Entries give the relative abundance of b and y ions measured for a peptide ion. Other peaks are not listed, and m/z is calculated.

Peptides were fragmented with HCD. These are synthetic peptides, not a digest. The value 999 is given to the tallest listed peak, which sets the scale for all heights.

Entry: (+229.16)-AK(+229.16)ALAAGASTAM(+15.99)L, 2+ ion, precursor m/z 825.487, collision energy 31
279.137 390 y2
301.207 30 b1
350.174 120 y3
451.222 40 y4
492.834 140 b6²⁺
521.345 170 b7²⁺
538.254 30 y5
556.863 410 b8²⁺
600.379 430 b9²⁺
609.291 10 y6
650.903 609 b10²⁺
658.465 60 b2
666.313 20 y7
686.422 999 b11²⁺
729.502 70 b3
759.939 509 b12²⁺
842.586 130 b4
913.624 160 b5
984.661 160 b6
1041.682 100 b7
1112.719 210 b8
1199.751 140 b9
1300.799 90 b10
1371.836 110 b11

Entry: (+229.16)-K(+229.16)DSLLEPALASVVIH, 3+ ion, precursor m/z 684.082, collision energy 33
156.077 999 y1
269.161 390 y2
351.731 170 b2²⁺
368.229 80 y3
395.247 60 b3²⁺
451.789 100 b4²⁺
453.774 40 y9²⁺
467.298 20 y4
508.331 180 b5²⁺
554.330 30 y5
572.853 639 b6²⁺
621.379 80 b7²⁺
625.367 30 y6
656.897 689 b8²⁺
702.455 30 b2
713.440 519 b9²⁺
738.451 20 y7
748.958 500 b10²⁺
789.487 10 b3
792.474 589 b11²⁺
809.488 20 y8
842.008 150 b12²⁺
891.542 210 b13²⁺
902.571 20 b4
906.541 70 y9
948.085 60 b14²⁺
1015.655 50 b5
1035.583 20 y10
1144.698 160 b6
1312.788 20 b8

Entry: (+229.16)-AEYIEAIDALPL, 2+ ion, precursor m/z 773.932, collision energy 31
132.102 20 y1
229.155 999 y2
301.207 10 b1
342.239 20 y3
430.250 20 b2
593.313 70 b3
706.397 170 b4
835.440 280 b5
906.477 360 b6
1019.561 110 b7
1134.588 170 b8
1205.625 290 b9
1318.709 130 b10